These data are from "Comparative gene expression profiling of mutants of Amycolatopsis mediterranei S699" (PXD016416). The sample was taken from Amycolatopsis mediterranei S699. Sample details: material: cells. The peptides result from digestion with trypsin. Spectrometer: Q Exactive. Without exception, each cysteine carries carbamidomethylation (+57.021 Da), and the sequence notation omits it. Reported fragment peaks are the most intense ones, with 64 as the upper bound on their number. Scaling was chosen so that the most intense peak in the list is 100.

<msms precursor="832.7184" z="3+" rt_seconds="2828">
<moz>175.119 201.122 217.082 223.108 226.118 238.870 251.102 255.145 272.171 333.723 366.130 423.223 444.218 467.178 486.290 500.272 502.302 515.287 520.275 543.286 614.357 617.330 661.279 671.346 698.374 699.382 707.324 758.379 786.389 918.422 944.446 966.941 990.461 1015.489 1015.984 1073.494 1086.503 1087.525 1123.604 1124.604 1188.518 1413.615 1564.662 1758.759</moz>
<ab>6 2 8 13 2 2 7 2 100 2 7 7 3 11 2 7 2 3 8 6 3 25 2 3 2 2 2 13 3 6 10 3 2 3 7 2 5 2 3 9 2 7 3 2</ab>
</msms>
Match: SYDTPPPPIDPQDEWSQVGDPR
Assignment confidence: very strong
Mods: none
Calculated mass: 2495.1241 Da
Precursor error: +3.7 ppm
Source protein: 2,3-bisphosphoglycerate-dependent phosphoglycerate mutase (gpmA, A0A9R0NQX3)
Species: Amycolatopsis mediterranei
Order not fixed by the main ion series: S1-Y2, P7-D10, P11-Q12, G19-D20
Marked peaks: 272.171 y2, 617.330 int. PPPPID, 758.379 y7, 223.108 a2, 467.178 b4, 944.446 y8, 217.082 int. DT, 520.275 int. PPPID, 251.102 b2, 423.223 int. PPID, 1015.984 y18(2+)+i, 366.130 b3, 1413.615 y12, 918.422 y16(2+), 175.119 y1, 543.286 y5, 1015.489 y18(2+), 671.346 y6, 444.218 y4, 966.941 y17(2+), 1073.494 y9, 661.279 b6, 1188.518 y10, 226.118 int. PQ, 707.324 y12(2+), 255.145 y2-17, 502.302 int. PPPPI